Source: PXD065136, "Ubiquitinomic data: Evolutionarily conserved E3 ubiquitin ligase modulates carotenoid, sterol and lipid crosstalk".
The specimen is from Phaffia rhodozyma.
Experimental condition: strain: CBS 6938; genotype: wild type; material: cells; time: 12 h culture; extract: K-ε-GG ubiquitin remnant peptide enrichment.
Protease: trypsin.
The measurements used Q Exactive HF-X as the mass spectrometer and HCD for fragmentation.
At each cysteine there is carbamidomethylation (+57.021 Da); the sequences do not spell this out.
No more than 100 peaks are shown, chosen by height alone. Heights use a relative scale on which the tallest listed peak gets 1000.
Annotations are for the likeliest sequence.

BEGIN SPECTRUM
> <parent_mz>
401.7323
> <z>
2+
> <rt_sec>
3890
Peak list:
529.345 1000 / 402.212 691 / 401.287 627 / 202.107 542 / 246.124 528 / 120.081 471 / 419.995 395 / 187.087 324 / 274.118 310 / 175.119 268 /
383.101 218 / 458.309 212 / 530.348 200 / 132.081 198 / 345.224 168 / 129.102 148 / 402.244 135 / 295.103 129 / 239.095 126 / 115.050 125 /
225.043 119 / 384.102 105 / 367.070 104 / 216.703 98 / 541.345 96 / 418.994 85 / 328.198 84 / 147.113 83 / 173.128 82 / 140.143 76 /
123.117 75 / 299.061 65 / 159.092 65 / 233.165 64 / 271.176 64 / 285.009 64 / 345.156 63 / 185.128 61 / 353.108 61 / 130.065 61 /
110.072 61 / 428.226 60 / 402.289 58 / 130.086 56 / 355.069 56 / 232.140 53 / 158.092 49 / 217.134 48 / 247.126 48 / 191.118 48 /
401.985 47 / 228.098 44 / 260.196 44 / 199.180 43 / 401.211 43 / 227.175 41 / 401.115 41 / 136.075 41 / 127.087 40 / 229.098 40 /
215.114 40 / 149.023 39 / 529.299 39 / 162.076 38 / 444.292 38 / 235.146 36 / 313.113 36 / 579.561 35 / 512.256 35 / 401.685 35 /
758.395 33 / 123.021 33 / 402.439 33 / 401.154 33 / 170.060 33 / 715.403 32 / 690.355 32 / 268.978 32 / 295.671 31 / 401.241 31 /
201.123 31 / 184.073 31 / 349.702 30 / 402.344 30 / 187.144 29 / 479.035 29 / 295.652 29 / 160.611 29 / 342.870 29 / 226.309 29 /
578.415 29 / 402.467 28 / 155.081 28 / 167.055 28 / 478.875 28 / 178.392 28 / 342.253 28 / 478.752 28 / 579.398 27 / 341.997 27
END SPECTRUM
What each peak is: 158.092 [y1-NH3], 159.092 [imm W], 175.119 [y1], 215.114 [y2-NH3], 232.140 [y2], 246.124 [a2], 247.126 [a2 isotope], 274.118 [b2], 328.198 [y3-NH3], 345.156 [b3], 345.224 [y3], 349.702 [y6-NH3++], 458.309 [y4], 529.345 [y5], 530.348 [y5 isotope]
Leading candidate: SWAIIGR
Confidence in the match: 98%
Other possibilities: -
Monoisotopic mass: 801.4497 Da
Matched intensity: 29%
Backbone bonds with an ion: 5 of 6
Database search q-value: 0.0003
Neutral mass: 801.450 Da